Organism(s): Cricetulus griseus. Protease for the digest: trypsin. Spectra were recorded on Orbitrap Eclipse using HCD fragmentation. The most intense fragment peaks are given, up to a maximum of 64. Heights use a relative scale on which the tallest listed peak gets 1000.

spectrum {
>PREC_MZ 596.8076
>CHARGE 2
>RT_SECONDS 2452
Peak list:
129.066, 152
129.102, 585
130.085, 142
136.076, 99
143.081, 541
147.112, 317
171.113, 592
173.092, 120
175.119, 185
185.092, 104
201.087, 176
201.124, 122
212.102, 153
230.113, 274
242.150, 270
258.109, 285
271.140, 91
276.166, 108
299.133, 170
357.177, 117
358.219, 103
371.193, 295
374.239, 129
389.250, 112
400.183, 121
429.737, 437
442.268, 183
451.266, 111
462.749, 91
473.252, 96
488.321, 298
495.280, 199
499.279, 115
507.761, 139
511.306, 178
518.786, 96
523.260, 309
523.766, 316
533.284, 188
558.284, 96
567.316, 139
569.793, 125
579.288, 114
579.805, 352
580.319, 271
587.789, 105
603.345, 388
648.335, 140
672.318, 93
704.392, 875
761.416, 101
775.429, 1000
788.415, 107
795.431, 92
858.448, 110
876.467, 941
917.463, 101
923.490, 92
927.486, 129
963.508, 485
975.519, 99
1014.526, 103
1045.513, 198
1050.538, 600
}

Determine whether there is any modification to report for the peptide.
No modifications to list.

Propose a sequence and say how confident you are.
AASSTATDVITR 0.99

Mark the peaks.
775.429: y7, 704.392: y6, 1050.538: y10, 143.081: b2, 963.508: y9, 429.737: y8-18^2, 603.345: y5, 488.321: y4, 230.113: b3, 175.119: y1, 299.133: b4-18, 212.102: b3-18, 400.183: b5-18, 173.092: internal TA, 389.250: y3, 276.166: y2, 917.463: b10, 473.252: y9-18^2

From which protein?
CD109 antigen (H671_4g11682, A0A061I994), residues 831 to 842 (other genes whose proteins hold it: 1).

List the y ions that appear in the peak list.
y1, y2, y3, y4, y5, y6, y7, y9 and y10.

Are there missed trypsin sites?
There are none.